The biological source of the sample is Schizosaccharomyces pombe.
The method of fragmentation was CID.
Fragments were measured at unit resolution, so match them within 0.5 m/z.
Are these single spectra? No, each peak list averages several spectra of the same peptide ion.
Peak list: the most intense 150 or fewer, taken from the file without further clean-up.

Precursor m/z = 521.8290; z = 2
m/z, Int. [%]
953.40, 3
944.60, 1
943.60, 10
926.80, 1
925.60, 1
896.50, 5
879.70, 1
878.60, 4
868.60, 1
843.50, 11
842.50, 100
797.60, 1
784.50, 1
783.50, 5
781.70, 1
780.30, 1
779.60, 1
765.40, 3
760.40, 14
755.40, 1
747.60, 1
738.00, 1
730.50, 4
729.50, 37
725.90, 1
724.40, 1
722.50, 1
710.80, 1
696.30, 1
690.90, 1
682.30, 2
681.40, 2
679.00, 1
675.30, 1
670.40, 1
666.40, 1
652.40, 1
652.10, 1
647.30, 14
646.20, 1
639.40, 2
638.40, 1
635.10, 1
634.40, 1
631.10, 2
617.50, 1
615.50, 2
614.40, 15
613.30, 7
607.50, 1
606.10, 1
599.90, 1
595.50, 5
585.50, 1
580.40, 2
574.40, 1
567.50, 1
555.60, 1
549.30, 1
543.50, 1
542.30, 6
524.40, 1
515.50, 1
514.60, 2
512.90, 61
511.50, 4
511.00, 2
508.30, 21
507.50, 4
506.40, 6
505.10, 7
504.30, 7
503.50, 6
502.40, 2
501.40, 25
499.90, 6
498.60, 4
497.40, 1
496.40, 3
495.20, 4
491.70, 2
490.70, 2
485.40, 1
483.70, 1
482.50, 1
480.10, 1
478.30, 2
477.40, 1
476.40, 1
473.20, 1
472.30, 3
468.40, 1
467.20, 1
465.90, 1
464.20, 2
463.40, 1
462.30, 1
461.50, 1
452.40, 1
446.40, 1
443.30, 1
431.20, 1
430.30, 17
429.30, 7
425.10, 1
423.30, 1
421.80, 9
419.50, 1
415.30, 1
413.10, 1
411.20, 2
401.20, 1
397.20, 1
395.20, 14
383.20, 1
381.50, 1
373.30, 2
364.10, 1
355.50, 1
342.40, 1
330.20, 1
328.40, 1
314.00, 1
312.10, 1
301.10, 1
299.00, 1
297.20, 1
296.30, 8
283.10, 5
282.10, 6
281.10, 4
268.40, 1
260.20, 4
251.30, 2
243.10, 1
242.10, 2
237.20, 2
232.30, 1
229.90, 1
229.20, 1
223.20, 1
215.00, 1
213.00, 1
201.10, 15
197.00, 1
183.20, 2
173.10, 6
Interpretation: VTLDIAGIIK
Assignment confidence: firm
Modifications: none
Elemental formula: C48H87N11O14
Share of listed intensity explained: 61%
Cleavages seen: 8 of 9
Order not fixed by the main ion series: G7-I8
Identified fragments: y2 (260.20), y4 (430.30), y5 (501.40), y5++ (251.30), y6 (614.40), y7 (729.50), y8 (842.50), y8++ (421.80), y9 (943.60), y9++ (472.30), b2 (201.10), b4 (429.30), b5 (542.30), b6 (613.30), b8 (783.50), b9 (896.50), b3-H2O (296.30), b8-H2O (765.40), b9-H2O (878.60), a2 (173.10), precursor-H2O++ (512.90), y4 M+1 (431.20), y5 M+1 (502.40), y6 M+1 (615.50), y7 M+1 (730.50), b8 M+1 (784.50), y8 M+1 (843.50), b9-H2O M+1 (879.70), y9 M+1 (944.60)